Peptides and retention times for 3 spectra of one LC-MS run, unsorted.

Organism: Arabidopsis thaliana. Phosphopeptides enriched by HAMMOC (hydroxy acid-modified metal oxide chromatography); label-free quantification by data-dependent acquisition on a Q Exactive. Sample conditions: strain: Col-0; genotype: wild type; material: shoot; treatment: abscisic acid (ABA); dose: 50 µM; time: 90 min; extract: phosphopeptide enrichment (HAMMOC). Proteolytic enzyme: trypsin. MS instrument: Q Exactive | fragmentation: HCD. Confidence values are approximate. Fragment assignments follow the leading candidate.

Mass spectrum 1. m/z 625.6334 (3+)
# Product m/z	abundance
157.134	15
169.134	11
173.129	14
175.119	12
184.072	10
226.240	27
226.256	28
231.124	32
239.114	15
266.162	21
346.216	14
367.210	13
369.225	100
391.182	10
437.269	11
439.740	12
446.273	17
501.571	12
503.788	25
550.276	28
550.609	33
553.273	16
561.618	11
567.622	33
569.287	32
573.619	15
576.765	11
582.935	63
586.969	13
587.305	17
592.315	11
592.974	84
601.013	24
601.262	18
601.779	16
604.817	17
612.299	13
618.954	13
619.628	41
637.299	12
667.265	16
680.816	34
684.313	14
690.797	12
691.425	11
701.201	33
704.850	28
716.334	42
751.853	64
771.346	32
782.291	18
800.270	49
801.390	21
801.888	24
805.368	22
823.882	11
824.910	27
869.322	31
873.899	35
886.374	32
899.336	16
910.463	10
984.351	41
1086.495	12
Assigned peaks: [(369.225, "y3"), (592.974, "p-H3PO4³⁺"), (582.935, "y15³⁺"), (984.351, "y8"), (619.628, "p-H2O³⁺"), (873.899, "y15²⁺"), (771.346, "y7-H3PO4"), (569.287, "y5-H3PO4"), (886.374, "y8-H3PO4"), (869.322, "y7"), (704.850, "b13-H3PO4²⁺"), (824.910, "y15-H3PO4²⁺"), (503.788, "b9²⁺"), (805.368, "y14²⁺"), (266.162, "b2"), (782.291, "y6"), (604.817, "b11²⁺"), (446.273, "b8²⁺"), (667.265, "y5"), (239.114, "internal HT"), (346.216, "b6²⁺"), (684.313, "y6-H3PO4"), (367.210, "b3"), (1086.495, "y10-H3PO4"), (175.119, "y1"), (690.797, "y12²⁺"), (437.269, "b8-H2O²⁺"), (691.425, "b6")]
Interpretation: KHTKPVSLDSDMS[+79.9663]PPR
Reliability: very strong
Elution time: 36.6 minutes

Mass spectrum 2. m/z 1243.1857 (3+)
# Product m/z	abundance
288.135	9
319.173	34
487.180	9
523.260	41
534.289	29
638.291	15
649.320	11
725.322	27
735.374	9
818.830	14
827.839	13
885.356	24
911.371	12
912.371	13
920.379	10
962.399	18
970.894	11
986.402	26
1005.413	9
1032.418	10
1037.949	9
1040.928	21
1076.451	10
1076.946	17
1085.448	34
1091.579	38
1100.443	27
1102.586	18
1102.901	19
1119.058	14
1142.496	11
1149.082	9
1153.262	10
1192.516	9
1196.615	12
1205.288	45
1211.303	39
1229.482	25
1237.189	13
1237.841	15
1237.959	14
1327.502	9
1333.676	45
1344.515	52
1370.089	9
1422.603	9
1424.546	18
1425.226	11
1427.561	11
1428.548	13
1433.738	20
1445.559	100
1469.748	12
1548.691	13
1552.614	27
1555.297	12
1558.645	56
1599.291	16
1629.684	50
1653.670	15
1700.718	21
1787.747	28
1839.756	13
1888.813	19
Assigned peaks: [(1445.559, "y13"), (1558.645, "y14"), (1344.515, "y12"), (1629.684, "y15"), (523.260, "y5"), (1085.448, "b19²⁺"), (319.173, "y3"), (1787.747, "y17"), (725.322, "y7"), (1552.614, "b13"), (1100.443, "y10"), (986.402, "y9"), (1229.482, "y11"), (885.356, "y8"), (1040.928, "b18-H2O²⁺"), (1700.718, "y16"), (1888.813, "y18"), (1424.546, "b12"), (962.399, "b16-NH3²⁺"), (1076.946, "b19-NH3²⁺"), (1653.670, "b14"), (638.291, "y6"), (818.830, "b14-NH3²⁺"), (1237.189, "p-H2O³⁺"), (1428.548, "y13-NH3"), (1839.756, "b15"), (911.371, "b15-H2O²⁺"), (1427.561, "y13-H2O"), (970.894, "b16²⁺"), (1076.451, "b19-H2O²⁺"), (920.379, "b15²⁺"), (1005.413, "b8"), (1192.516, "b21²⁺"), (1037.949, "y19²⁺"), (1327.502, "y12-NH3"), (288.135, "internal TW"), (487.180, "b4")]
Interpretation: DQDQFAYHM[+15.9949]SNAQTWTSAALTDENTC[+57.0215]SDGFSGR
Reliability: very strong
Elution time: 88.6 minutes

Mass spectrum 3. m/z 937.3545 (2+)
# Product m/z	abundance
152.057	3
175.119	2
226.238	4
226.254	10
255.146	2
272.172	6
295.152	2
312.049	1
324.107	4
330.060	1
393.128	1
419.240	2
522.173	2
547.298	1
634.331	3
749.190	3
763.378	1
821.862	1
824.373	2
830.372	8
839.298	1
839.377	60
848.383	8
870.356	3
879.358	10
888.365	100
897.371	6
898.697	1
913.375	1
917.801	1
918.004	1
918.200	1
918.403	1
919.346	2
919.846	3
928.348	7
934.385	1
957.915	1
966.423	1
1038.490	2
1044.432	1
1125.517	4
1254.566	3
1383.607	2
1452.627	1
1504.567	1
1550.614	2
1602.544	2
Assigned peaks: [(888.365, "p-H3PO4²⁺"), (928.348, "p-H2O²⁺"), (272.172, "y2"), (1125.517, "y11"), (324.107, "b2"), (634.331, "y6"), (1254.566, "y12"), (749.190, "b5"), (1038.490, "y10"), (522.173, "b4-H3PO4"), (419.240, "y3"), (175.119, "y1"), (1602.544, "b14"), (1550.614, "y14"), (1383.607, "y13"), (255.146, "y2-NH3"), (1452.627, "y14-H3PO4"), (393.128, "b3-H3PO4"), (547.298, "y5"), (1504.567, "b14-H3PO4"), (763.378, "y7"), (839.298, "b7-H3PO4")]
Interpretation: RS[+79.9663]S[+79.9663]EESTSSESGAFPR
Reliability: very strong
Elution time: 35.3 minutes